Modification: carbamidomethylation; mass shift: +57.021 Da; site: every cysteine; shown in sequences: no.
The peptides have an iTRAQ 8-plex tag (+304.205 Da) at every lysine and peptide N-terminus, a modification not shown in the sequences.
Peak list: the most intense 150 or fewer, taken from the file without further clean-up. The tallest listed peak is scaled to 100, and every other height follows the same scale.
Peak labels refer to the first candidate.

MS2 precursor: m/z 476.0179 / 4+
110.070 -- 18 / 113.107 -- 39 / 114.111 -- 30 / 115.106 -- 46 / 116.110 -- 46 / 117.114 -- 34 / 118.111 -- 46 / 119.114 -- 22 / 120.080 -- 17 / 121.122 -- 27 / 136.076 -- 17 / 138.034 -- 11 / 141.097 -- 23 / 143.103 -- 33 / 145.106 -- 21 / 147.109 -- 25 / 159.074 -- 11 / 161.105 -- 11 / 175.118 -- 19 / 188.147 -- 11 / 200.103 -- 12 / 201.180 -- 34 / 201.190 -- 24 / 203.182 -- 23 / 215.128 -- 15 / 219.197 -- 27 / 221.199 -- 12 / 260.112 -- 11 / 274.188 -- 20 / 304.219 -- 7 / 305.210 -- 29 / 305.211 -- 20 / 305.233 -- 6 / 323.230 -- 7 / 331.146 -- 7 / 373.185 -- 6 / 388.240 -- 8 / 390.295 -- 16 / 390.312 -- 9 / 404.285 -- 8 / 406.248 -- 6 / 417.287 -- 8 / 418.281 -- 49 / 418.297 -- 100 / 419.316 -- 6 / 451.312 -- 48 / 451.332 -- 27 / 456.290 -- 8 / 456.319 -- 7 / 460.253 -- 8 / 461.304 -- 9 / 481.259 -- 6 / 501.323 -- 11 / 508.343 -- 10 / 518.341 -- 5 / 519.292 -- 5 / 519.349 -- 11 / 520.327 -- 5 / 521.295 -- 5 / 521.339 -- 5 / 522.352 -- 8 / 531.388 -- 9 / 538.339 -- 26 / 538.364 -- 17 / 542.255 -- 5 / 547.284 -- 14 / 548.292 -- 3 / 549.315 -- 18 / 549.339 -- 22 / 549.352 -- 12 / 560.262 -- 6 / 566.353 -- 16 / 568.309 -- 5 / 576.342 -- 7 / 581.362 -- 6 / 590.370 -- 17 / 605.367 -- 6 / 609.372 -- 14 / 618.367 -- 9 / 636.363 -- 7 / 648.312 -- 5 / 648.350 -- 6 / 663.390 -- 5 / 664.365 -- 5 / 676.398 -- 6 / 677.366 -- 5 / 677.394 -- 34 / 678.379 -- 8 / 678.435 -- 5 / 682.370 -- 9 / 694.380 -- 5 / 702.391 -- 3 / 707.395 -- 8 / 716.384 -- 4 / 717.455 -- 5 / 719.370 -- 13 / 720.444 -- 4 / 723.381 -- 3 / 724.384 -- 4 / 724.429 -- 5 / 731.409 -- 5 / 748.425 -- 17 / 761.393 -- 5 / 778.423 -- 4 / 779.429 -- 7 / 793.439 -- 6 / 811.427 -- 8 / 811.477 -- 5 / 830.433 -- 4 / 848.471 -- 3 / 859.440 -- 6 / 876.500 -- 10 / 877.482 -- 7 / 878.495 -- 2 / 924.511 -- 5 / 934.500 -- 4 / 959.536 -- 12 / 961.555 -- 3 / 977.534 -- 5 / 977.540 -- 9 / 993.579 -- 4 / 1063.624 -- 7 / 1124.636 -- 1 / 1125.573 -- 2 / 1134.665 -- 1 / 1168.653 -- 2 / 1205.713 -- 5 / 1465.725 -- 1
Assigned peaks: 451.312 y1; 418.297 b1; 549.339 b2; 677.394 b3; 748.425 b4; 876.500 b5; 977.540 b6; 707.395 y4-NH3; 793.439 y5-H2O; 568.309 y8-H2O++; 731.409 b4-NH3; 959.536 b6-H2O; 390.295 a1; 521.339 a2; 331.146 MQA internal; 305.211 cleaved tag; 113.107 tag reporter; 114.111 tag reporter; 115.106 tag reporter; 116.110 tag reporter; 117.114 tag reporter; 118.111 tag reporter; 119.114 tag reporter; 121.122 tag reporter
Potential peptides:
  IMQAQTLSDASK [confident]
Molecular formula: C67[13C]14H141N21[15N]2O26S; Calculated monoisotopic mass: 1900.0549 Da; Precursor mass error: -6.5 ppm; Intensity explained: 37%; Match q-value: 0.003; Observed mass: 1900.042 Da; Order not fixed by the main ion series: L7-S11

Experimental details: Source species: Arachis hypogaea. Sample details: run type: fraction series; material: shell; extract: high-pH reversed-phase peptide fraction; itraq channels: mixed treatment conditions. Proteins were subjected to digestion with trypsin. MS used: TripleTOF 5600.